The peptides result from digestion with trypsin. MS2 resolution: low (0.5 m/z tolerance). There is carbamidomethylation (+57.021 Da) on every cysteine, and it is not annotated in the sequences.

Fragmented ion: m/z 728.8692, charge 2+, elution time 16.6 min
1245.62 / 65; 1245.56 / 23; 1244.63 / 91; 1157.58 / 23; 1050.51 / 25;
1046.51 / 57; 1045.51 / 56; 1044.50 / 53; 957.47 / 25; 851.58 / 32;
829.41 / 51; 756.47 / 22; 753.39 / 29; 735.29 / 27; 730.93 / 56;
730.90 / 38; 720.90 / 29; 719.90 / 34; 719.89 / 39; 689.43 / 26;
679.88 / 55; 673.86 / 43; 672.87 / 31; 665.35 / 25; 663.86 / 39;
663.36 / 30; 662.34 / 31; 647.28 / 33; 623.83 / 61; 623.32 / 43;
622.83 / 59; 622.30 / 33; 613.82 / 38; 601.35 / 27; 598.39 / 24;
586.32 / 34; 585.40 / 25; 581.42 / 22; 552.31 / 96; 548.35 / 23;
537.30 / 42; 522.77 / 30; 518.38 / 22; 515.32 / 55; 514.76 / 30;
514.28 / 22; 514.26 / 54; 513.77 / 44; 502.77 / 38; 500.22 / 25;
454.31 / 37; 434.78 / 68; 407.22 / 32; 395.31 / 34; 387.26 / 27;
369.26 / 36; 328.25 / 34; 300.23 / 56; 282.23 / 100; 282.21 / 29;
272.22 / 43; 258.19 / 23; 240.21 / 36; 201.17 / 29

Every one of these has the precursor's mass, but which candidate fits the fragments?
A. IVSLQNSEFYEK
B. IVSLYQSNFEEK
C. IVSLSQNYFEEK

IVSLSQNYFEEK, option C. Ion types: b and y; matched: 7 for A, 8 for B and 10 for C.

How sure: 0.99
Annotated peaks:
- b3-H2O+, 282.23
- y4+, 552.31
- y10+, 1244.63
- y10++, 622.83
- b3+, 300.23
- y8+, 1044.50
- y6+, 829.41
- a3+, 272.22
- precursor-H2O++, 719.89
- b4-H2O+, 395.31
- y8++, 522.77
- y3-H2O+, 387.26
- b5+, 500.22
- y7+, 957.47
- y2-H2O+, 258.19
- y9+, 1157.58
- y10+ isotope, 1245.56